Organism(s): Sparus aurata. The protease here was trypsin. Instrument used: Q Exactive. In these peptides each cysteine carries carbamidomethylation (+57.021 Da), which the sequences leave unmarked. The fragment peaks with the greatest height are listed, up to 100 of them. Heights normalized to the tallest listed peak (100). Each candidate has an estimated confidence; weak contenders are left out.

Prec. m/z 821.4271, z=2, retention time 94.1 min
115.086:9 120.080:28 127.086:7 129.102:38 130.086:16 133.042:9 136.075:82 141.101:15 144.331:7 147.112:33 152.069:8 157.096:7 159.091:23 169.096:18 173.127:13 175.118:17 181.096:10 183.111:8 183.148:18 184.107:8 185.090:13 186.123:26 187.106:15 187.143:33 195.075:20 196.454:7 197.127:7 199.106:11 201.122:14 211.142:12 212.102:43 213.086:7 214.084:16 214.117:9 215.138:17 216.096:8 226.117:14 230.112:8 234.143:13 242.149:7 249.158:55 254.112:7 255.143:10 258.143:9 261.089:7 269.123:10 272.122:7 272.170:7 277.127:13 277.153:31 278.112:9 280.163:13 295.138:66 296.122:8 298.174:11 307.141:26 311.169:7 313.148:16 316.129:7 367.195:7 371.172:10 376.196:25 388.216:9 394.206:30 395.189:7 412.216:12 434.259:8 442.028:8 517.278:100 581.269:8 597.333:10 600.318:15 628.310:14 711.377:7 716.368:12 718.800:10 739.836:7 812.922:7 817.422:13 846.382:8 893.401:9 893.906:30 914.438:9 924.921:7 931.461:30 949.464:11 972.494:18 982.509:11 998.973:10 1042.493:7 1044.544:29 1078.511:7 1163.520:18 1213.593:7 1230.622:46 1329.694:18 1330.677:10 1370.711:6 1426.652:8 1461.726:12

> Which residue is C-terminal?
K, that is, lysine.

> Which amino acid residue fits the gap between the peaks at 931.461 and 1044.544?
The separation is 113.083, consistent with leucine or isoleucine (L/I) at residue mass 113.084.

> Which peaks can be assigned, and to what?
m/z 147.112: y1+ +K
m/z 307.141: y2+ +C
m/z 517.278: y4+ +PL
m/z 716.368: y6+ +AQ
m/z 817.422: y7+ +T
m/z 931.461: y8+ +N
m/z 1044.544: y9+ +L
m/z 1230.622: y10+ +W
m/z 1329.694: y11+ +V
m/z 212.102: b2+ +NP
m/z 313.148: b3+ +T
m/z 412.216: b4+ +V
m/z 711.377: b6+ +WL
m/z 129.102: y1-H2O+
m/z 130.086: y1-NH3+
m/z 628.310: y5-NH3+
m/z 914.438: y8-NH3+
m/z 1213.593: y10-NH3+
m/z 195.075: b2-NH3+
m/z 295.138: b3-H2O+
m/z 296.122: b3-NH3+
m/z 394.206: b4-H2O+
m/z 395.189: b4-NH3+
m/z 581.269: b5-NH3+
m/z 184.107: a2+
m/z 280.163: internal-PTV-H2O
m/z 298.174: internal-PTV
m/z 371.172: internal-PLC
m/z 597.333: internal-PTVWL
m/z 133.042: imm C(cam)
m/z 159.091: imm W

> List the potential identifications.
NPTVWLNTAQPLCK - 99%

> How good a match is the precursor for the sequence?
The error is +3.2 ppm, given a calculated m/z of 821.4245.